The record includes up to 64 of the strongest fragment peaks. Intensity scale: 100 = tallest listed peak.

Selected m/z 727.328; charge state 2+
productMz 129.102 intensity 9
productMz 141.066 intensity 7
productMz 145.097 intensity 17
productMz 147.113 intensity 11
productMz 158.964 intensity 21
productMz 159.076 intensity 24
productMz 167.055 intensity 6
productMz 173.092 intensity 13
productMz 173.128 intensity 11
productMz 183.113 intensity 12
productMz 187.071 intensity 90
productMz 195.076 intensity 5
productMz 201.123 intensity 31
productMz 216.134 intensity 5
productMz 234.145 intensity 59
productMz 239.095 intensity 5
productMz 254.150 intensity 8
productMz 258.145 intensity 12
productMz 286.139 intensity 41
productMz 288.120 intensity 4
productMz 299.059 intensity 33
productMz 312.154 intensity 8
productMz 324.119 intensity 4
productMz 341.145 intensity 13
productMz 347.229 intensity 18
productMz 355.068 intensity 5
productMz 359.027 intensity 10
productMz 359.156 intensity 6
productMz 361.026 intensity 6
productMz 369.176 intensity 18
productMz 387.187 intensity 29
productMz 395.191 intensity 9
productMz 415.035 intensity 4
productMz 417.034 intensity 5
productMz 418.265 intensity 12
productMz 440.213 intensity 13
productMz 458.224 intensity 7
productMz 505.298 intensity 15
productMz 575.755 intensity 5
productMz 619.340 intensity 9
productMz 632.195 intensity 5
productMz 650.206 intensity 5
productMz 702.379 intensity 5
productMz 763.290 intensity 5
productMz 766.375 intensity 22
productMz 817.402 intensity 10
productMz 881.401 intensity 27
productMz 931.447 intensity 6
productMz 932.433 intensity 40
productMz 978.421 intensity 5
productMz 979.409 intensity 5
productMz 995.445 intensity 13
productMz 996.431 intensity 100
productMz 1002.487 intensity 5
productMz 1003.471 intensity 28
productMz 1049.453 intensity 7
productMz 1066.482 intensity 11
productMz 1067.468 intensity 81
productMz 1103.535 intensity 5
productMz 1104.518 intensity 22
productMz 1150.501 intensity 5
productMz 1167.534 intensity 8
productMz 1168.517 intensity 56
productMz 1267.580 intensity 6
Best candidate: GEVTAN[Deamidated]DM[Oxidation]NSAISK (confidence 99%)
Elemental formula: C57H96N16O26S | Calculated monoisotopic mass: 1452.6402 Da | Explained intensity: 80% | Backbone bonds with an ion: 12 of 13 | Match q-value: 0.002 | From protein: Uncharacterized protein (NVIE_017410, A0A060HKK3) | Precursor neutral mass: 1452.641 Da | Stretches of unproven order: G1-E2
Peaks accounted for:
y1 147.113
y2 234.145
y3 347.229
y4 418.265
y5 505.298
y6 619.340
y7 766.375
y8 881.401
y9 996.431
y10 1067.468
y11 1168.517
y12 1267.580
b2 187.071
b3 286.139
b4 387.187
b5 458.224
y1-H2O 129.102
y2-H2O 216.134
y7-CH4SO 702.379
y8-CH4SO 817.402
y9-CH4SO 932.433
y9-H2O 978.421
y9-NH3 979.409
y10-CH4SO 1003.471
y10-H2O 1049.453
y11-CH4SO 1104.518
y11-H2O 1150.501
y11-H2O++ 575.755
b4-H2O 369.176
b5-H2O 440.213
a2 159.076
a3 258.145
int. TA-CO 145.097
int. TA 173.092
int. VT-CO 173.128
int. VT-H2O 183.113
int. VT 201.123
int. TAN[Deamidated] 288.120

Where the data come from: Organism: Nitrososphaera viennensis EN76. Experimental condition: strain: EN76; material: membrane fraction; medium: freshwater medium with ammonium chloride and pyruvate; setting: continuous bioreactor culture; extract: n-dodecyl-beta-D-maltoside solubilised membrane proteins, gel bands. Protein cleavage by trypsin. Measured on Q Exactive HF. Charge deconvolution was applied to those fragments whose charge was readable.